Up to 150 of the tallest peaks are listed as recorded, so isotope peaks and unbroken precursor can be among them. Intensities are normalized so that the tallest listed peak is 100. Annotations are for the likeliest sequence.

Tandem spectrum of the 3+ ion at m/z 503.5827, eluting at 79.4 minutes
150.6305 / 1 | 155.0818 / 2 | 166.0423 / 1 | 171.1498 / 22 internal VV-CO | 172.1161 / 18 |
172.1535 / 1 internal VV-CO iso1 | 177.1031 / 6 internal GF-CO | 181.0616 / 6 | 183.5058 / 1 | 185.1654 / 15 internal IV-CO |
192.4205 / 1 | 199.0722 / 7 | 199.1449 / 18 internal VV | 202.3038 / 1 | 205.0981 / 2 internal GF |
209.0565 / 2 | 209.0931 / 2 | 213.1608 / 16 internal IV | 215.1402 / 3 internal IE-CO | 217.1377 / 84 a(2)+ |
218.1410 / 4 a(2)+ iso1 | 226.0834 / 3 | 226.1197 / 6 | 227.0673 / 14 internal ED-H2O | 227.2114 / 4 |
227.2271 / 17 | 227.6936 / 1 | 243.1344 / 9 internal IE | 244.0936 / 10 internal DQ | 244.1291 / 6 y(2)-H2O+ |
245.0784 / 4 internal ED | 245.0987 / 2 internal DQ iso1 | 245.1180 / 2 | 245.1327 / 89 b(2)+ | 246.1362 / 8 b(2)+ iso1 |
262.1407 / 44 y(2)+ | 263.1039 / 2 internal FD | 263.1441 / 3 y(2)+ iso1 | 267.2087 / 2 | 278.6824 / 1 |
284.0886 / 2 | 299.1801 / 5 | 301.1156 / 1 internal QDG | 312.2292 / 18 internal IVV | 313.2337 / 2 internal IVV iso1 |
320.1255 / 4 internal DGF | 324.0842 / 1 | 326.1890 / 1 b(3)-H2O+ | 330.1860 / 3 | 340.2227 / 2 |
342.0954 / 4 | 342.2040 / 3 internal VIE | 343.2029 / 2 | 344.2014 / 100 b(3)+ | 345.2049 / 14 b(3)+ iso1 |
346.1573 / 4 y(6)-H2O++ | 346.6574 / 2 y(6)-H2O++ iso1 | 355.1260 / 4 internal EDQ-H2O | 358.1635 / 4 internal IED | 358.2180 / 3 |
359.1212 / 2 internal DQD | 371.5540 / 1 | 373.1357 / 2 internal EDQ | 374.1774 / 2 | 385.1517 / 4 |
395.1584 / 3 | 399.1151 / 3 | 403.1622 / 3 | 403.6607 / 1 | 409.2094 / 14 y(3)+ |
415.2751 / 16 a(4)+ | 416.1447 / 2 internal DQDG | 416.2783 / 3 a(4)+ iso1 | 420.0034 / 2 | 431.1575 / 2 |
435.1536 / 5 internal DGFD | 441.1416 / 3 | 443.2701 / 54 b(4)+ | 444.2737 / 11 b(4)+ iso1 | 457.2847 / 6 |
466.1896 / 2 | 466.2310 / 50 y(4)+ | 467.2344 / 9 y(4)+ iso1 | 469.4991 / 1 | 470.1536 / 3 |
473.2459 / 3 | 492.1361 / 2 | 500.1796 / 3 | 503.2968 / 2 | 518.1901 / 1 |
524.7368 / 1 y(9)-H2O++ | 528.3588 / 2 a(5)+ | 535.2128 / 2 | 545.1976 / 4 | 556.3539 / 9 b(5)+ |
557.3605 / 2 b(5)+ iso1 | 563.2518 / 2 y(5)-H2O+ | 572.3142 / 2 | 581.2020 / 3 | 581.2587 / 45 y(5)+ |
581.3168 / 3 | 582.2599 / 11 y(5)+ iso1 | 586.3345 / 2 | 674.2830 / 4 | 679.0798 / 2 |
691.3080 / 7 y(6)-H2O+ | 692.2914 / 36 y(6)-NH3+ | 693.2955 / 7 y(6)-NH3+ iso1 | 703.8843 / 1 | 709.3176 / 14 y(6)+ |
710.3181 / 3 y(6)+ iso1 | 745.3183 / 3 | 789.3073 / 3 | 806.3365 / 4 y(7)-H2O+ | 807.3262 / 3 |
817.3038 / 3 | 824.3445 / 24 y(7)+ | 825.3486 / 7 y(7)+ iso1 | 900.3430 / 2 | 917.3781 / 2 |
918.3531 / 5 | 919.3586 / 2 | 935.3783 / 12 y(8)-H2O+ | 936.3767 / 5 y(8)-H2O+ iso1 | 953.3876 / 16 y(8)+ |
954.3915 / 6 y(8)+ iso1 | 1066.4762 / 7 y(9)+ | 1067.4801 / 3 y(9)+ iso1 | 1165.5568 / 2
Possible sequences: {"MIVVIEDQDGFDK": "almost certain, 99%"}
PTMs: none; Molecular formula: C66H105N15O23S; Calculated mass: 1507.7228 Da; Share of listed intensity explained: 82%; Cleavages seen: 10 of 12; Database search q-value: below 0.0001; From protein: Thioredoxin (txna, Q7ZUI4); Residues: 1-13; Species: Danio rerio; Order not shown by the fragments: M1-I2, D12-K13

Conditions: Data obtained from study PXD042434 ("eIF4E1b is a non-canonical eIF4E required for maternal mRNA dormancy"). Material from Danio rerio was analysed. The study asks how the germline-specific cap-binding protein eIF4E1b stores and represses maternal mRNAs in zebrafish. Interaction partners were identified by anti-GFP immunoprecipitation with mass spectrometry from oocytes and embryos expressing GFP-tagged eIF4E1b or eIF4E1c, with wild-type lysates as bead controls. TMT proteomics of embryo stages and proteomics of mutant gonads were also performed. Proteins were subjected to digestion with trypsin. The fragments were produced by HCD.